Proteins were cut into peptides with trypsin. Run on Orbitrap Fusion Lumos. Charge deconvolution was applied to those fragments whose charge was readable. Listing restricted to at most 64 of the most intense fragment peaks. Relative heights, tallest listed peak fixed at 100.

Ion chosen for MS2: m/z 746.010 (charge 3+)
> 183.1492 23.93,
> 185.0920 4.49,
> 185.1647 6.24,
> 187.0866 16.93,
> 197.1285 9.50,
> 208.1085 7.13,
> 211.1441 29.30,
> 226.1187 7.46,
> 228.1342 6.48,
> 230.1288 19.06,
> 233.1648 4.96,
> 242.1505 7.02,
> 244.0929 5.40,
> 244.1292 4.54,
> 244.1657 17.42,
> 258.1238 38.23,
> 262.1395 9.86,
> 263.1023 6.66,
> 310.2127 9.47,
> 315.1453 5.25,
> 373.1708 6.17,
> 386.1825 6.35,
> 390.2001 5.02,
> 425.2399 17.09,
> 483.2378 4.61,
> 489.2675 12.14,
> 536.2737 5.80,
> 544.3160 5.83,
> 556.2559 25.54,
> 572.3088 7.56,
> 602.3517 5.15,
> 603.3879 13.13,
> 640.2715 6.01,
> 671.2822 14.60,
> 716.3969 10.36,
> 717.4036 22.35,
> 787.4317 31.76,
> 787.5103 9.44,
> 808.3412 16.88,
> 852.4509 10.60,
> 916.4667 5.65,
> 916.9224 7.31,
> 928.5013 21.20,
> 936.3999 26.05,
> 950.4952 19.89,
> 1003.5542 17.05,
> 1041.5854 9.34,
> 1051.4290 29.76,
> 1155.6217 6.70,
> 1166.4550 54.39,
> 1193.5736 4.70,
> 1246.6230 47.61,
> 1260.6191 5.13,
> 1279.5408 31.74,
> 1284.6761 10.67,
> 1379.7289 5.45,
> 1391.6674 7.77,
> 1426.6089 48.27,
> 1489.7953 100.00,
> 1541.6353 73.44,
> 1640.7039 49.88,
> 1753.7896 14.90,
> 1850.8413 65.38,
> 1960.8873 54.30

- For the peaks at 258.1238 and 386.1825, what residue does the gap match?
  Subtraction gives 128.0587, which matches the residue mass of glutamine (Q) (128.0586).

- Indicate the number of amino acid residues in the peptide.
  Residue count: 18.

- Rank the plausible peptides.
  {"AWQPLVDFIDDQHDSYMR": "99%"}

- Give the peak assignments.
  [(183.1492, "internal-PL-28"), (211.1441, "internal-PL"), (226.1187, "internal-QP"), (230.1288, "a2"), (244.0929, "internal-DQ"), (258.1238, "b2"), (263.1023, "internal-DF"), (310.2127, "internal-PLV"), (315.1453, "internal-WQ"), (386.1825, "b3"), (425.2399, "internal-PLVD"), (483.2378, "b4"), (556.2559, "y4"), (572.3088, "internal-PLVDF"), (640.2715, "y10^2"), (671.2822, "y5"), (808.3412, "y6"), (916.9224, "y15-18^2"), (936.3999, "y7"), (1051.4290, "y8"), (1166.4550, "y9"), (1279.5408, "y10"), (1426.6089, "y11"), (1541.6353, "y12"), (1640.7039, "y13"), (1753.7896, "y14"), (1850.8413, "y15"), (1960.8873, "y16-18")]

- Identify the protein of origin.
  Cell division control protein 12 (CDC12, P32468), residues 111 to 128.

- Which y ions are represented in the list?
  y4, y5, y6, y7, y8, y9, y10, y11, y12, y13, y14 and y15.

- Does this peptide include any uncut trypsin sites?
  No site was missed.

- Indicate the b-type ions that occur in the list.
  b2, b3 and b4.